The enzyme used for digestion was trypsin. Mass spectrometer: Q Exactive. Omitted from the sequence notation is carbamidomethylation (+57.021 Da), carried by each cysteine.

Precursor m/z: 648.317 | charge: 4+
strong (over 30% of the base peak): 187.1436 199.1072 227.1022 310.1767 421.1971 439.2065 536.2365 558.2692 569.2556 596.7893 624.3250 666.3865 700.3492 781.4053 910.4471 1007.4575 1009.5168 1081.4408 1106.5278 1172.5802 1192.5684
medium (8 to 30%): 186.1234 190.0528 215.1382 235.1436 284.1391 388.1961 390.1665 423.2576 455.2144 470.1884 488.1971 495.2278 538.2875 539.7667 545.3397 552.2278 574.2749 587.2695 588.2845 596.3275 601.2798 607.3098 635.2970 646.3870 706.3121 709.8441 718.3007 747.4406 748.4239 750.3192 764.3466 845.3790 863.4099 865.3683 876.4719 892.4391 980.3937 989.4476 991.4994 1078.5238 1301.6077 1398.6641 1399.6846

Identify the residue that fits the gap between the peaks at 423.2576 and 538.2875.
The step is 115.0299; aspartate (D) has residue mass 115.0269 and matches it.

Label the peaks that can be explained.
596.79 -> b10^2, 910.45 -> y7, 227.10 -> PE internal, 624.33 -> b5, 1172.58 -> y9, 1009.52 -> y8, 781.41 -> y6, 1192.57 -> b10, 199.11 -> PE-28 internal, 569.26 -> PEIDN internal, 310.18 -> y2, 439.21 -> W[+15.9949]VH internal, 666.39 -> y5, 596.33 -> a5, 892.44 -> y7-18, 539.77 -> b9^2, 538.29 -> y4, 186.12 -> b2, 455.21 -> PEID internal, 423.26 -> y3, 588.28 -> b10-17^2, 991.50 -> y8-18, 1398.66 -> y11, 1078.52 -> b9, 709.84 -> b12^2, 1301.61 -> y10, 388.20 -> b3, 488.20 -> EDKD internal, 390.17 -> PEY internal

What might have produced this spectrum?
GKW[+15.9949]VHPEIDNPEYVEDKDLYK [very likely, 85%]